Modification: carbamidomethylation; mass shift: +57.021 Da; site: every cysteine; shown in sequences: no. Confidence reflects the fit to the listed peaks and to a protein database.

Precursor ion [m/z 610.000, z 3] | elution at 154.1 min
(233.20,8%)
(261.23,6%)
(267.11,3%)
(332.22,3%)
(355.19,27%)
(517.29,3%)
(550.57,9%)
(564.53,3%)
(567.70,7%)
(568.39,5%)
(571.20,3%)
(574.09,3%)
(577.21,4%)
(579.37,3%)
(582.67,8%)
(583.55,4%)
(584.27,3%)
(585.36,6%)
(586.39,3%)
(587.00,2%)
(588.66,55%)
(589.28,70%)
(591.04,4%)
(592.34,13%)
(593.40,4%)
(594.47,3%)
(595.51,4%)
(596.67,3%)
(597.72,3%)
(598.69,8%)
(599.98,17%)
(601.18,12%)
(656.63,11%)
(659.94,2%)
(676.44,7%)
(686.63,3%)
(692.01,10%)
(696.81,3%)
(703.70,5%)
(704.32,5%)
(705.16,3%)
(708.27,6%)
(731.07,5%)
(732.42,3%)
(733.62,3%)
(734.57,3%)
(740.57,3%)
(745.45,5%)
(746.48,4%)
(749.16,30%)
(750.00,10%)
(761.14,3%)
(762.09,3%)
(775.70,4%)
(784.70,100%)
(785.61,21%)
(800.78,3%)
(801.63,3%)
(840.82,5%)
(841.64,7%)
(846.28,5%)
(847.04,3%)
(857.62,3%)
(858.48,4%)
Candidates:
#1 M(ox)LANALVGAILCHSLTK (near certain)
PTMs: oxidation on M1; Chemical formula: C79H138N22O23S2; Calculated mass: 1826.9747 Da; Share of listed intensity explained: 35%; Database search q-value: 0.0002; Precursor neutral mass: 1826.978 Da
Fragment annotation: 784.70 [y15²⁺] | 749.16 [y14²⁺] | 599.98 [y11²⁺] | 656.63 [y12²⁺] | 692.01 [y13²⁺] | 550.57 [y10²⁺] | 585.36 [y5] | 261.23 [b2] | 745.45 [y6] | 858.48 [y7] | 332.22 [b3] | 586.39 [y5 iso1] | 517.29 [b5]

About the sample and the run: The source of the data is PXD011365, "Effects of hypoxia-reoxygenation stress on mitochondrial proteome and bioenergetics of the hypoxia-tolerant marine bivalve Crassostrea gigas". Biological source: Magallana gigas. Experimental condition: material: gill mitochondria; extract: phosphoprotein-enriched mitochondrial proteins. Proteolysis was carried out with trypsin. Dissociation method: CID. Fragments were measured at unit resolution, so match them within 0.5 m/z.